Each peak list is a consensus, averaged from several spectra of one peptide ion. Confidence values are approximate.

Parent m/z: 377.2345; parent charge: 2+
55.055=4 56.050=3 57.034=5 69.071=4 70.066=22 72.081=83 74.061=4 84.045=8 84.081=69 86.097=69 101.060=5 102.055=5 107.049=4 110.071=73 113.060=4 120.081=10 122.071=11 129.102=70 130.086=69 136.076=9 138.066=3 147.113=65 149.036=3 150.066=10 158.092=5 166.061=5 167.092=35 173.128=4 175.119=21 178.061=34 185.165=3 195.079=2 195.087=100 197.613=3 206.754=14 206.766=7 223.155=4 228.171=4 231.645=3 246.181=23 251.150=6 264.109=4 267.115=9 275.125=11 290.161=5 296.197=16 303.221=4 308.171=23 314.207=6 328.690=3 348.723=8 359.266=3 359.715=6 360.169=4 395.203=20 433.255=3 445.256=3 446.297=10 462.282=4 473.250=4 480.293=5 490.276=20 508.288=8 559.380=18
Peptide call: GHLSIVK
Chance of being right: 0.99
Formula: C34H60N10O9
Monoisotopic mass: 752.4545 Da
Explained intensity: 75%
Bond coverage: 6 of 6
Residues the ladder does not order: none
Annotated peaks:
* 72.081 = imm. V
* 84.081 = imm. K-NH3
* 86.097 = imm. L/I
* 110.071 = imm. H
* 129.102 = y(1)-H2O
* 130.086 = y(1)-NH3
* 147.113 = y(1)
* 167.092 = a(2)
* 195.087 = b(2)
* 223.155 = int(HL-CO)
* 228.171 = y(2)-H2O
* 246.181 = y(2)
* 251.150 = int(HL)
* 290.161 = b(3)-H2O
* 296.197 = int(LSI-H2O)
* 308.171 = b(3)
* 314.207 = int(LSI)
* 348.723 = y(6)++
* 359.266 = y(3)
* 395.203 = b(4)
* 446.297 = y(4)
* 480.293 = a(5)
* 490.276 = b(5)-H2O
* 508.288 = b(5)
* 559.380 = y(5)

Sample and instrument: Sample from Escherichia coli. The technique used to fragment the peptides was HCD.